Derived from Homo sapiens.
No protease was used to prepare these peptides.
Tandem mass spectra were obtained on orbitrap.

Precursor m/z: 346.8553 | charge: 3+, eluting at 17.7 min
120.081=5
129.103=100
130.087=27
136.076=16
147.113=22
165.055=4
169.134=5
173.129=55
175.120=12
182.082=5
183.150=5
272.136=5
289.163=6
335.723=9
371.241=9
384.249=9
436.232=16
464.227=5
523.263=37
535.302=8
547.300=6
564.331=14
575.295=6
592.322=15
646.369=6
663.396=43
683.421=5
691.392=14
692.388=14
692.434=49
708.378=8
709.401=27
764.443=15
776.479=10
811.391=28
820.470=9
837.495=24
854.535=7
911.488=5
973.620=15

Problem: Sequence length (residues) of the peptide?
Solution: 9 residues in total.

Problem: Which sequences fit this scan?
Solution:
1) KVCGKSFNR (prob. 0.99)

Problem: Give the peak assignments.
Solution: y(4) at 523.263 | y(7) at 811.391 | y(3) at 436.232 | y(1) at 175.120 | y(6) at 708.378 | y(2) at 289.163 | y(2)-NH3 at 272.136 | imm(F) at 120.081

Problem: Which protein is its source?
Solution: Zinc finger protein 710 (ZNF710, Q8N1W2), residues 550 to 558.